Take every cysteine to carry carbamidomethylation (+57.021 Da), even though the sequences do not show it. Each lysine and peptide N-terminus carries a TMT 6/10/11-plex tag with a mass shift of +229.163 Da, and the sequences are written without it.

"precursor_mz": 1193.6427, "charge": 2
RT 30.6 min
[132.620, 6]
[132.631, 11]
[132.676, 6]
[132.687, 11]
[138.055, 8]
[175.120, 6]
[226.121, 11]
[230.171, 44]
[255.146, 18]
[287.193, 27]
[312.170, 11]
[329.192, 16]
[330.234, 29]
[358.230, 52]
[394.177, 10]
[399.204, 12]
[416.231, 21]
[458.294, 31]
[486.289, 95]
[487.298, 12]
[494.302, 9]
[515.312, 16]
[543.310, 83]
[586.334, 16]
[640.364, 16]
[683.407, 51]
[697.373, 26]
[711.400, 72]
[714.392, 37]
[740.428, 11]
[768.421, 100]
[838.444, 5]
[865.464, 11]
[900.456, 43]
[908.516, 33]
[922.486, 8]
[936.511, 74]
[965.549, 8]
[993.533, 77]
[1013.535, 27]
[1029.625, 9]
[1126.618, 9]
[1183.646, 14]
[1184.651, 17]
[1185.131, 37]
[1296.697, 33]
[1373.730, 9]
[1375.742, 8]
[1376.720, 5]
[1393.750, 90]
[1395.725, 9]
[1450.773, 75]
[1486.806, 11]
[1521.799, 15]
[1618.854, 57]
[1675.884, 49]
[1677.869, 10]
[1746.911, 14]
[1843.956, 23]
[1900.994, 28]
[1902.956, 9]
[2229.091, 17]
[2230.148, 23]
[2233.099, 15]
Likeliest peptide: GAQGPAGPAGPP(+15.99)GLIGEQGISGPR (0.90)
Mods: oxidation on P12
Chemical formula: C100[13C]4H169N30[15N]O33
Theoretical neutral mass: 2385.2604 Da
Cleavages seen: 20 of 23
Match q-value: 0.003
From protein: Collagen alpha-3(VI) chain (COL6A3, P12111)
Position in protein: 2228-2251
Protein's organism: Homo sapiens
Observed mass: 2385.271 Da
Stretches of unproven order: G16-E17, G19-I20, G22-P23
Identified fragments:
175.12 → y(1)
329.19 → y(3)
416.23 → y(4)
586.33 → y(6)
714.39 → y(7)
900.46 → y(9)
1013.54 → y(10)
1126.62 → y(11)
1183.65 → y(12)
1296.70 → y(13)
1393.75 → y(14)
697.37 → y(14)²⁺
1450.77 → y(15)
1521.80 → y(16)
1618.85 → y(17)
1675.88 → y(18)
838.44 → y(18)²⁺
1746.91 → y(19)
1843.96 → y(20)
922.49 → y(20)²⁺
1900.99 → y(21)
287.19 → b(1)
358.23 → b(2)
486.29 → b(3)
543.31 → b(4)
640.36 → b(5)
711.40 → b(6)
768.42 → b(7)
865.46 → b(8)
936.51 → b(9)
993.53 → b(10)
1373.73 → b(14)
1486.81 → b(15)
255.15 → y(2)-NH3
312.17 → y(3)-NH3
399.20 → y(4)-NH3
1375.74 → y(14)-H2O
1376.72 → y(14)-NH3
330.23 → a(2)
458.29 → a(3)
515.31 → a(4)
683.41 → a(6)
740.43 → a(7)
908.52 → a(9)
1184.65 → prec-H2O²⁺
1185.13 → prec-NH3²⁺
226.12 → int. GPA
494.30 → int. PP(+15.99)GLI
230.17 → whole tag

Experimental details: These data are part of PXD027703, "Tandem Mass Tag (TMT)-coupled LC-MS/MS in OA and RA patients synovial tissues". Biological source: Homo sapiens. Sample details: run type: fraction series; material: synovial tissue; mixed groups: rheumatoid arthritis pools and osteoarthritis pools; extract: high pH reversed-phase peptide fraction. The protease here was trypsin. Instrument = Q Exactive; fragmentation = HCD.